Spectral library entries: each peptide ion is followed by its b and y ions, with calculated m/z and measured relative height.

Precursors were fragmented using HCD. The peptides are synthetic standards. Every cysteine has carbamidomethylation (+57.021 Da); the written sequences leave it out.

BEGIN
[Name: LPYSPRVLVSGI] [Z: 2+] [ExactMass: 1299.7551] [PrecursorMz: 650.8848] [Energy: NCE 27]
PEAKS
132.10 | 0.08 = y1; 189.12 | 0.11 = y2; 211.14 | 0.15 = b2;
276.16 | 0.17 = y3; 374.21 | 0.07 = b3; 375.22 | 0.04 = y4;
407.23 | 0.02 = b7^2; 461.24 | 0.07 = b4; 463.78 | 0.04 = b8^2;
464.28 | 0.01 = y9^2; 513.31 | 0.09 = b9^2; 545.82 | 0.03 = y10^2;
556.83 | 0.09 = b10^2; 585.34 | 0.15 = b11^2; 594.34 | 1.00 = y11^2;
813.46 | 0.04 = b7; 840.53 | 0.20 = y8; 926.55 | 0.07 = b8;
927.56 | 0.26 = y9; 1025.61 | 0.18 = b9; 1090.63 | 0.32 = y10;
1112.65 | 0.07 = b10; 1169.67 | 0.05 = b11; 1187.68 | 0.09 = y11
END

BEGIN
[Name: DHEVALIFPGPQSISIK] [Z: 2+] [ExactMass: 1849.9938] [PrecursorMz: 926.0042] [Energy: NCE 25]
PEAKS
147.11 | 0.01 = y1; 253.09 | 0.12 = b2; 347.23 | 0.04 = y3;
382.14 | 0.17 = b3; 481.20 | 0.18 = b4; 552.24 | 0.22 = b5;
665.33 | 0.33 = b6; 772.46 | 0.02 = y7; 778.41 | 0.33 = b7;
829.48 | 0.03 = y8; 868.49 | 0.02 = y16^2; 925.48 | 0.21 = b8;
926.53 | 1.00 = y9; 1073.60 | 0.36 = y10; 1186.68 | 0.14 = y11;
1299.77 | 0.08 = y12; 1370.80 | 0.11 = y13; 1469.87 | 0.04 = y14;
1598.92 | 0.03 = y15
END

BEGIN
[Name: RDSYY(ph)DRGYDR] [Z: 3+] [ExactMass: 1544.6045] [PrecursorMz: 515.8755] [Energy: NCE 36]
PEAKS
175.12 | 1.00 = y1; 272.14 | 0.38 = b2; 290.15 | 0.15 = y2;
333.67 | 0.70 = y5^2; 359.17 | 0.20 = b3; 391.18 | 0.06 = y6^2;
453.21 | 0.13 = y3; 512.70 | 0.07 = y7^2; 518.70 | 0.15 = b7^2;
522.23 | 0.47 = b4; 547.21 | 0.07 = b8^2; 594.23 | 0.09 = y8^2;
628.74 | 0.28 = b9^2; 637.75 | 0.67 = y9^2; 686.25 | 0.66 = b10^2;
695.26 | 0.47 = y10^2; 765.26 | 0.13 = b5; 880.29 | 0.22 = b6
END

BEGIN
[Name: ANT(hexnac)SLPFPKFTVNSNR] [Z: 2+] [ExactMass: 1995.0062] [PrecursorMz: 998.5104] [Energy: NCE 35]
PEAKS
490.24 | 0.02 = y4; 531.79 | 0.19 = y9^2; 589.31 | 0.02 = y5;
605.32 | 0.03 = y10^2; 653.85 | 0.13 = y11^2; 690.35 | 0.09 = y6;
710.39 | 0.03 = y12^2; 837.42 | 0.14 = y7; 1062.57 | 0.42 = y9;
1209.64 | 0.12 = y10; 1306.67 | 1.00 = b10; 1419.77 | 0.03 = y12;
1506.78 | 0.02 = b12
END

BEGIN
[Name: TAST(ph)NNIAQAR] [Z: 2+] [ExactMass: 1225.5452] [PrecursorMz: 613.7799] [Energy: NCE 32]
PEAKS
173.09 | 0.47 = b2; 175.12 | 0.27 = y1; 246.16 | 0.21 = y2;
260.12 | 0.07 = b3; 374.21 | 0.25 = y3; 445.25 | 1.00 = y4;
558.34 | 0.34 = y5; 672.38 | 0.38 = y6; 786.42 | 0.25 = y7;
1054.47 | 0.13 = y9
END

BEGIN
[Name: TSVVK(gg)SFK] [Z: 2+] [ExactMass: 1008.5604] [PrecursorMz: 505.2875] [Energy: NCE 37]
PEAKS
147.11 | 0.23 = y1; 189.09 | 0.53 = b2; 288.16 | 0.10 = b3;
294.18 | 0.18 = y2; 361.71 | 0.05 = y5^2; 381.21 | 0.63 = y3;
387.22 | 0.02 = b4; 411.25 | 0.03 = y6^2; 623.35 | 0.94 = y4;
722.42 | 1.00 = y5; 821.49 | 0.50 = y6; 908.52 | 0.21 = y7
END

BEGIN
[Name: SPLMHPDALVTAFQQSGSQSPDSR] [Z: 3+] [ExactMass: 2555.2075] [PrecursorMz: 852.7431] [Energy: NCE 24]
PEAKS
175.12 | 0.06 = y1; 262.15 | 0.27 = y2; 298.18 | 0.03 = b3;
377.18 | 0.06 = y3; 474.23 | 0.55 = y4; 524.74 | 0.09 = y10^2;
531.28 | 0.06 = b10^2; 561.26 | 0.64 = y5; 566.28 | 0.12 = b5;
581.80 | 0.15 = b11^2; 588.77 | 0.06 = y11^2; 617.32 | 0.21 = b12^2;
662.30 | 0.09 = y12^2; 689.32 | 0.21 = y6; 690.85 | 0.15 = b13^2;
748.34 | 0.03 = y14^2; 754.88 | 0.18 = b14^2; 776.35 | 0.24 = y7;
778.36 | 0.03 = b7; 797.88 | 0.03 = y15^2; 818.91 | 0.21 = b15^2;
833.37 | 0.76 = y8; 849.39 | 0.06 = b8; 854.42 | 0.03 = y16^2;
862.43 | 0.21 = b16^2; 920.41 | 1.00 = y9; 934.45 | 0.09 = b18^2;
962.48 | 0.27 = b9; 998.48 | 0.06 = b19^2; 1042.00 | 0.12 = b20^2;
1048.47 | 0.48 = y10; 1061.54 | 0.39 = b10; 1064.51 | 0.06 = y20^2;
1162.59 | 0.12 = b11; 1176.52 | 0.21 = y11; 1186.57 | 0.03 = y22^2;
1233.63 | 0.36 = b12; 1323.59 | 0.12 = y12; 1380.70 | 0.24 = b13;
1508.76 | 0.12 = b14
END

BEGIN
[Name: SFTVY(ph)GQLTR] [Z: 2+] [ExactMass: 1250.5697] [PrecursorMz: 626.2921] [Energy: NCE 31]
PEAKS
175.12 | 0.08 = y1; 235.11 | 0.26 = b2; 276.17 | 0.09 = y2;
336.16 | 0.15 = b3; 389.25 | 0.05 = y3; 435.22 | 0.02 = b4;
458.72 | 0.17 = y7^2; 509.24 | 0.22 = y8^2; 517.31 | 0.03 = y4;
574.33 | 0.29 = y5; 817.36 | 1.00 = y6; 916.43 | 0.39 = y7;
1017.48 | 0.44 = y8
END